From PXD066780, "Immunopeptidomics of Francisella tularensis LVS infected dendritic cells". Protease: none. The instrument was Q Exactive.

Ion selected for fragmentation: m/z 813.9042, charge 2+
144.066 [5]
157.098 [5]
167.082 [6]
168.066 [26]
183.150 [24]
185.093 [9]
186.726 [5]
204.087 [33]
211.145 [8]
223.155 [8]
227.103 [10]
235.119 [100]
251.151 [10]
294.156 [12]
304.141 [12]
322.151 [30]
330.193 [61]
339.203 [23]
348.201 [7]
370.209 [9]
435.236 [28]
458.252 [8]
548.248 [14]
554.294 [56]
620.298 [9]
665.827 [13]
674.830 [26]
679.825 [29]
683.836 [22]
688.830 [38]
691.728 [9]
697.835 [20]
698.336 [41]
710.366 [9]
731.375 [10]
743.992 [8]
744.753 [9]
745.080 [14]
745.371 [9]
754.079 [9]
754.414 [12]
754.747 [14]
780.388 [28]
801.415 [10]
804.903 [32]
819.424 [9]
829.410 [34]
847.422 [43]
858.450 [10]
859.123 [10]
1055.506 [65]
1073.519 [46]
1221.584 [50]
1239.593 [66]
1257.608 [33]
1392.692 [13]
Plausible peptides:
- HPIQWNAPEPSHIT 0.99
Mods: none
Elemental formula: C74H107N21O21
Explained intensity: 70%
Source protein: Fibronectin (Fn1, P11276)
Protein positions: 626-639
Taxon: Mus musculus
Observed mass: 1625.794 Da
Identified fragments: 157.10: internal-PS-CO; 167.08: internal-PS-H2O; 183.15: internal-PI-CO; 185.09: internal-PS; 211.15: internal-PI; 223.16: internal-HI-CO; 227.10: internal-PE; 235.12: b2; 251.15: internal-HI; 304.14: internal-PSH-H2O; 322.15: internal-PSH; 330.19: b3-H2O; 339.20: internal-PIQ; 348.20: b3; 370.21: y3; 435.24: internal-PSHI; 458.25: b4-H2O; 548.25: internal-PEPSH; 554.29: y5; 620.30: b11-H2O++; 688.83: b12-H2O++; 697.84: b12++; 710.37: internal-PIQWNA; 745.37: y13++; 780.39: y7; 804.90: p-H2O++; 819.42: a7; 829.41: b7-H2O; 847.42: b7; 1055.51: b9-H2O; 1073.52: b9; 1239.59: b11-H2O; 1257.61: b11; 1392.69: y12